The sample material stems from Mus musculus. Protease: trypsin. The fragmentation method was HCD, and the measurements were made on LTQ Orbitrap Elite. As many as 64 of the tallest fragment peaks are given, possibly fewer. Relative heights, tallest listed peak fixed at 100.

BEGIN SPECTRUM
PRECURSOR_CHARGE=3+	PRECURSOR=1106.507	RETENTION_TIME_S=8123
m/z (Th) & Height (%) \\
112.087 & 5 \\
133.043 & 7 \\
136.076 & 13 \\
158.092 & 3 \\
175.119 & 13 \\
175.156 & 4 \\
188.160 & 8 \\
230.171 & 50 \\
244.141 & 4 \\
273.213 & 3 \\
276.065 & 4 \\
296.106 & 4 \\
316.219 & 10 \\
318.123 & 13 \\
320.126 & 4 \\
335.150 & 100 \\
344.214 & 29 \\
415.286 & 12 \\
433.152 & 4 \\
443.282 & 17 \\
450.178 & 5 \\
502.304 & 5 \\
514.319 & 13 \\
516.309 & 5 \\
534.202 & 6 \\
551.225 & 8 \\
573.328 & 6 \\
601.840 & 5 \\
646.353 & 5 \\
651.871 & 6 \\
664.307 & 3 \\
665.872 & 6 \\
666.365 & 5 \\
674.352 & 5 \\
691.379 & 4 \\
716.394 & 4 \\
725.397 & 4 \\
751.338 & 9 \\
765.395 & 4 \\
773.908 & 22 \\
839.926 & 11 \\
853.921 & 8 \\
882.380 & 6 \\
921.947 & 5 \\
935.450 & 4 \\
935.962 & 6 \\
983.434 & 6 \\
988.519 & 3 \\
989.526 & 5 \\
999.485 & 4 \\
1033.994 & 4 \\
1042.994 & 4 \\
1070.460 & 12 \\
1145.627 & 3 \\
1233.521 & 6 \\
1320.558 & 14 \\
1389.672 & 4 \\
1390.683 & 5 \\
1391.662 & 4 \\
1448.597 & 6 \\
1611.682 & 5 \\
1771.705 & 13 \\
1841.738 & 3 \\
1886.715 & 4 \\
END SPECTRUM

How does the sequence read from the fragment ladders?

A neutral mass of 3316.499 Da follows from the precursor at m/z 1106.507 with charge 3+.

y-ion series, C-terminus onward, starting at 19.018 (water plus a proton):
y1 175.119: +156.101 = R
y2 335.150: +160.031 = C(+57.02)
y3 450.178: +115.028 = D
y4 551.225: +101.047 = T
y5 664.307: +113.082 = L/I
y6 751.338: +87.031 = S
y7 882.380: +131.042 = M
y8 983.434: +101.054 = T
y9 1070.460: +87.026 = S
y10 1233.521: +163.061 = Y
y11 1320.558: +87.037 = S
y13 1611.682: +291.124 = a gap that fits Q + Y (order open)
y14 1771.705: +160.023 = C(+57.02)
Intact peptide (MH+) less the final y ion: 1545.80 = a stretch that the mass alone does not identify

Take a proton (1.007) as the start and read the b series from the N-terminus:
b1 344.214: +343.207 = N with the terminal +229.16
b2 443.282: +99.068 = V
b3 514.319: +71.037 = A
b4 674.352: +160.033 = C(+57.02)

From b 674.352, y 1771.705 and the neutral mass: 872.46 = a stretch that the mass alone does not identify

Result: (+229.16)-NVAC(+57.02)(872.46 Da)C(+57.02)(291.124 Da)SYSTMSLTDC(+57.02)R, incomplete where a mass is shown. L stands for leucine or isoleucine, which have the same mass.

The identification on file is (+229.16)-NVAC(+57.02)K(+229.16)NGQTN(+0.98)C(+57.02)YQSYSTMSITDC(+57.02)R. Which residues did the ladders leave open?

872.46: K(+229.16)NGQTN(+0.98), 872.455 by calculation
291.124: YQ, 291.122 by calculation
Calculated mass 3316.499 Da; observed 3316.499 Da.

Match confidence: almost certain
Peak assignments: 112.087 -> immonium R-NH3, 133.043 -> immonium C(cam), 136.076 -> immonium Y, 158.092 -> y(1)-NH3, 175.119 -> y(1), 230.171 -> whole tag, 276.065 -> N(+0.98)C(+57.02) internal, 316.219 -> a(1), 318.123 -> y(2)-NH3, 320.126 -> STM internal, 335.150 -> y(2), 344.214 -> b(1), 415.286 -> a(2), 433.152 -> y(3)-NH3, 443.282 -> b(2), 450.178 -> y(3), 514.319 -> b(3), 516.309 -> b(5)(2+), 534.202 -> y(4)-NH3, 551.225 -> y(4), 573.328 -> b(6)(2+), 601.840 -> b(7)(2+), 646.353 -> a(4), 664.307 -> y(5), 665.872 -> b(8)(2+), 674.352 -> b(4), 716.394 -> b(9)(2+), 751.338 -> y(6), 765.395 -> b(10)-NH3(2+), 773.908 -> b(10)(2+), 853.921 -> b(11)(2+), 882.380 -> y(7), 935.450 -> b(12)(2+), 983.434 -> y(8), 999.485 -> b(13)(2+), 1033.994 -> b(14)-H2O(2+), 1042.994 -> b(14)(2+), 1070.460 -> y(9), 1233.521 -> y(10), 1320.558 -> y(11), 1611.682 -> y(13), 1771.705 -> y(14)